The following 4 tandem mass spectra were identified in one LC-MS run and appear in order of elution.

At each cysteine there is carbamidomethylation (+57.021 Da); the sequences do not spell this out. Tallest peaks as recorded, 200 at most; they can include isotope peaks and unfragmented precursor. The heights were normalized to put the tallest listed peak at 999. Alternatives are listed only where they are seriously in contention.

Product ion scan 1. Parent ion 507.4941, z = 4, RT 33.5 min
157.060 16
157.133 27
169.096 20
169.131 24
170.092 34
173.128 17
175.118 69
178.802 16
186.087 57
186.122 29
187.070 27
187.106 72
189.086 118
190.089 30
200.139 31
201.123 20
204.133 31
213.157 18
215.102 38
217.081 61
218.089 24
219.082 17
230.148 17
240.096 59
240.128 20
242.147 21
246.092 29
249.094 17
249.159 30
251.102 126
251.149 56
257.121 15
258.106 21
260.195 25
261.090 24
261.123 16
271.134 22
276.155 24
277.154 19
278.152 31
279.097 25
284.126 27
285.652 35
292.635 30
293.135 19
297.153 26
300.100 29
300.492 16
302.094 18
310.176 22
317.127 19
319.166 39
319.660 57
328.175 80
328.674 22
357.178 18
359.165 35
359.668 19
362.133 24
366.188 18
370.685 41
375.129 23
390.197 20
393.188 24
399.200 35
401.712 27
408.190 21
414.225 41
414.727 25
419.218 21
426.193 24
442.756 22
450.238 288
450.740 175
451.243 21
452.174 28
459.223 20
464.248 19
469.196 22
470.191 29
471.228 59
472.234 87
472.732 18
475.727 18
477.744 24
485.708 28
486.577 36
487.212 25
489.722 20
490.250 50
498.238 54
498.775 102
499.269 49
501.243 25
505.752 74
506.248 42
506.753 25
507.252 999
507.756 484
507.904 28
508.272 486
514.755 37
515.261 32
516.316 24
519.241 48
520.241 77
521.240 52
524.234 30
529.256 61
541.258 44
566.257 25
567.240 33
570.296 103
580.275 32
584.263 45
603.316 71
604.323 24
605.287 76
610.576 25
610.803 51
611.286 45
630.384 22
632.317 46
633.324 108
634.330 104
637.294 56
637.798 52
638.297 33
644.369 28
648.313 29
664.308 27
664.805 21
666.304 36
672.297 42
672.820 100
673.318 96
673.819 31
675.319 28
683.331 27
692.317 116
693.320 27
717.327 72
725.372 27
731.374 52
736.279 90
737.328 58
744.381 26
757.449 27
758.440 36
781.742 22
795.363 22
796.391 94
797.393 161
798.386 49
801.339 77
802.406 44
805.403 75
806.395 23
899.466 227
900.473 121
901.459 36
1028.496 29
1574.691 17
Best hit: QKDDPVANMEPAQGENKR
P(correct): 0.99
Other contenders: none
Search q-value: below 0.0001
Peak annotations: 175.118: y1+; 603.316: y5+; 731.374: y6+; 366.188: y6++; 802.406: y7+; 401.712: y7++; 899.466: y8+; 450.238: y8++; 300.492: y8+++; 1028.496: y9+; 514.755: y9++; 580.275: y10++; 637.294: y11++; 672.820: y12++; 487.212: b4+; 584.263: b5+; 292.635: b5++; 683.331: b6+; 505.752: y9-H2O++; 664.308: y12-NH3++; 240.128: b2-NH3+; 469.196: b4-H2O+; 470.191: b4-NH3+; 566.257: b5-H2O+; 567.240: b5-NH3+; 284.126: b5-NH3++; 666.304: b6-NH3+; 426.193: b8-NH3++; 257.121: AQG internal; 297.153: PAQ internal; 317.127: ANM internal; 375.129: NME internal; 293.135: b5++ isotope; 450.740: y8++ isotope; 451.243: y8++ 2nd isotope; 515.261: y9++ isotope; 604.323: y5+ isotope; 637.798: y11++ isotope; 638.297: y11++ 2nd isotope; 664.805: y12-NH3++ isotope; 673.318: y12++ isotope; 673.819: y12++ 2nd isotope; 900.473: y8+ isotope

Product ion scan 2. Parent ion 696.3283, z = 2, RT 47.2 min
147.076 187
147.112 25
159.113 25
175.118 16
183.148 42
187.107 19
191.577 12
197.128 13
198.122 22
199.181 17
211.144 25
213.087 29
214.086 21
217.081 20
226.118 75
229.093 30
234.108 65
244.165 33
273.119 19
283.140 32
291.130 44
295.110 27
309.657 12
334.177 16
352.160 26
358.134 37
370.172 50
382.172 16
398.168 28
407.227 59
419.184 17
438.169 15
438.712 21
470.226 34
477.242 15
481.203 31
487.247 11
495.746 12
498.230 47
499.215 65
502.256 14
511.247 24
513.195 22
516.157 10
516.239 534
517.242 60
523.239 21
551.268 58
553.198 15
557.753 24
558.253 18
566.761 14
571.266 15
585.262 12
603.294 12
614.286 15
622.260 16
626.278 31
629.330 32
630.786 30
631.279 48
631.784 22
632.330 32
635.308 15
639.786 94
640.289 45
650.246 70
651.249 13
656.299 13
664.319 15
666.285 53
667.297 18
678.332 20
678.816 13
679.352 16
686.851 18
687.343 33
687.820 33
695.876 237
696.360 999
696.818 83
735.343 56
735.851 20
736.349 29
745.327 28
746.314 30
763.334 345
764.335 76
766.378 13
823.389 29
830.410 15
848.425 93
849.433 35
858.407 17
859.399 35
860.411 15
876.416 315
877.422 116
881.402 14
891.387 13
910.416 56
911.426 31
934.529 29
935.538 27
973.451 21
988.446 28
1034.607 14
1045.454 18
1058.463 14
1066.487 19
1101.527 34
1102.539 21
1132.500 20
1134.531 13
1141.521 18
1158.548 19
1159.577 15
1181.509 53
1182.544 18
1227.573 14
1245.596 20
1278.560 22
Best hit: LPDNADHIPQGSQ
P(correct): 0.99
Other contenders: none
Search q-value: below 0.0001; Source protein: Ecdysoneless cell cycle regulator (Ecd, G3I2P4); Position in protein: 628-640
Peak annotations: 147.076: y1+; 234.108: y2+; 291.130: y3+; 419.184: y4+; 516.239: y5+; 629.330: y6+; 766.378: y7+; 881.402: y8+; 1066.487: y10+; 1181.509: y11+; 1278.560: y12+; 639.786: y12++; 211.144: b2+; 511.247: b5+; 626.278: b6+; 763.334: b7+; 382.172: b7++; 876.416: b8+; 438.712: b8++; 973.451: b9+; 487.247: b9++; 1101.527: b10+; 551.268: b10++; 1158.548: b11+; 1245.596: b12+; 217.081: y2-NH3+; 273.119: y3-H2O+; 498.230: y5-H2O+; 499.215: y5-NH3+; 630.786: y12-H2O++; 631.279: y12-NH3++; 745.327: b7-H2O+; 746.314: b7-NH3+; 858.407: b8-H2O+; 859.399: b8-NH3+; 1141.521: b11-NH3+; 571.266: b11-NH3++; 1227.573: b12-H2O+; 614.286: b12-H2O++; 183.148: a2+; 735.343: a7+; 848.425: a8+; 687.820: parent-NH3++; 198.122: PQ-CO internal; 213.087: PD internal; 226.118: PQ internal; 283.140: PQG internal; 370.172: PQGS internal; 398.168: PDNA internal; 438.169: NADH internal; 513.195: PDNAD internal; 650.246: PDNADH internal; 517.242: y5+ isotope; 631.784: y12-NH3++ isotope; 640.289: y12++ isotope; 651.249: PDNADH internal isotope; 736.349: a7+ isotope; 764.335: b7+ isotope; 849.433: a8+ isotope; 877.422: b8+ isotope; 1102.539: b10+ isotope

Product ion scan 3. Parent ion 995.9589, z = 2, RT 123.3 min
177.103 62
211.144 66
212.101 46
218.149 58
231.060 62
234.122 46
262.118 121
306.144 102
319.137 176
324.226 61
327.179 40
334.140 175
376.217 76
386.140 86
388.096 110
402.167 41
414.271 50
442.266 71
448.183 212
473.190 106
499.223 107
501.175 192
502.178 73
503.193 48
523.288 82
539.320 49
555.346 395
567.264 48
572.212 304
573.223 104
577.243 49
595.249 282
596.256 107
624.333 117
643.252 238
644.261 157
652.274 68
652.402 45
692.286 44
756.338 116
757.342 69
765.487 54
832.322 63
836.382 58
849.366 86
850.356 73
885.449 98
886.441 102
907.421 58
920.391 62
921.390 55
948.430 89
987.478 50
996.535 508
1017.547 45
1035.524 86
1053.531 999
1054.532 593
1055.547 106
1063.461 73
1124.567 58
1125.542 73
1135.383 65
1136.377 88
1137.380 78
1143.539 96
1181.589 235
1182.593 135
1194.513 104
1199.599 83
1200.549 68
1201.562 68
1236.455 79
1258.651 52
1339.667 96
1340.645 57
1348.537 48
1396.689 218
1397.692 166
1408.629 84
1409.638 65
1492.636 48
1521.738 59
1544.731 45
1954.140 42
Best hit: (ac)-SGFNFGGTGAPAGGFTFGTAK
P(correct): 0.90
Other contenders: none
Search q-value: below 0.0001; Source protein: Nuclear pore glycoprotein p62 (Nup62, G3I722); Position in protein: 2-22
Peak annotations: 218.149: y2+; 376.217: y4+; 523.288: y5+; 624.333: y6+; 885.449: y9+; 1053.531: y11+; 1124.567: y12+; 1181.589: y13+; 1339.667: y15+; 1396.689: y16+; 334.140: b3+; 448.183: b4+; 595.249: b5+; 652.274: b6+; 1035.524: y11-H2O+; 577.243: b5-H2O+; 849.366: b9-H2O+; 920.391: b10-H2O+; 306.144: a3+; 234.122: FN-CO internal; 262.118: FN internal; 319.137: GFN internal; 596.256: b5+ isotope; 921.390: b10-H2O+ isotope; 1054.532: y11+ isotope; 1182.593: y13+ isotope; 1397.692: y16+ isotope

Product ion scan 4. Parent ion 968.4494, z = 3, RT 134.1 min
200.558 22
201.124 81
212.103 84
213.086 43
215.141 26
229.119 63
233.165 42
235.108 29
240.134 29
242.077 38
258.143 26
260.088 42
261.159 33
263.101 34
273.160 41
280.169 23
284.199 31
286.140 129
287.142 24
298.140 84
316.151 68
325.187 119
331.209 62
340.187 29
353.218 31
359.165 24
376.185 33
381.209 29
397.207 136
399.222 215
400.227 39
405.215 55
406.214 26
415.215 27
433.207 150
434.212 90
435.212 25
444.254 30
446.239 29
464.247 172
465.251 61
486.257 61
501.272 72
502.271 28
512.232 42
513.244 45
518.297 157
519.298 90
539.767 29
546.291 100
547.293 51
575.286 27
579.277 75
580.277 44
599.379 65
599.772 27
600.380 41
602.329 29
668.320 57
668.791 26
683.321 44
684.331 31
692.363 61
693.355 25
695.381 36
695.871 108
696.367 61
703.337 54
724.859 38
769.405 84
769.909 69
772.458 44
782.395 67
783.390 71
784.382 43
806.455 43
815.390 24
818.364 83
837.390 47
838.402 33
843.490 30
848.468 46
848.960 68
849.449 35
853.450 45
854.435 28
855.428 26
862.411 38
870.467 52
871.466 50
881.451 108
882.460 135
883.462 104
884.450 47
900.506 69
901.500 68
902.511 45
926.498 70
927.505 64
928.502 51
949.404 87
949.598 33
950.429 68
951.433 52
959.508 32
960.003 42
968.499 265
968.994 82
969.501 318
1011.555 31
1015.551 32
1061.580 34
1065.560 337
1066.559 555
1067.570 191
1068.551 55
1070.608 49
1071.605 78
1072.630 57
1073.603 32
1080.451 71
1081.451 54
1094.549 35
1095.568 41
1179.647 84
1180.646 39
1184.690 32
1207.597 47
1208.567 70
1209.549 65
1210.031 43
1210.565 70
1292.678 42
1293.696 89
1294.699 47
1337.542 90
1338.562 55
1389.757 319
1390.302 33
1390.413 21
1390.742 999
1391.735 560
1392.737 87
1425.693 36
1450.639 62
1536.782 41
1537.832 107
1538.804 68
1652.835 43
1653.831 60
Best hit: DISVAPLNADDQTLLEQMMDQEDGVR
P(correct): 0.90
Other contenders: none
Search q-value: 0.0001
Peak annotations: 331.209: y3+; 446.239: y4+; 575.286: y5+; 703.337: y6+; 818.364: y7+; 949.404: y8+; 1080.451: y9+; 1337.542: y11+; 1450.639: y12+; 1209.549: y21++; 229.119: b2+; 316.151: b3+; 415.215: b4+; 486.257: b5+; 298.140: b3-H2O+; 397.207: b4-H2O+; 201.124: a2+; 1081.451: y9+ isotope
Likely co-fragmented peptide: LGLDFPNLPYLIDGPYK, 2+, precursor 968.01. Ions: 284.199: b3+; 399.222: b4+; 546.291: b5+; 579.277: y5+; 692.363: y6+; 1065.560: y9+

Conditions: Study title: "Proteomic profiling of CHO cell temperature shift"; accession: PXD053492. The sample material stems from Cricetulus griseus. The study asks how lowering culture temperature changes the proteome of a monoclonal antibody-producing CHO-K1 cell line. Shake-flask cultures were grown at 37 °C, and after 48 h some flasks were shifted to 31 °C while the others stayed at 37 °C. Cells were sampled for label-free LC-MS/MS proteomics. Protease for the digest: trypsin. How were the spectra acquired? On Orbitrap Eclipse, using HCD.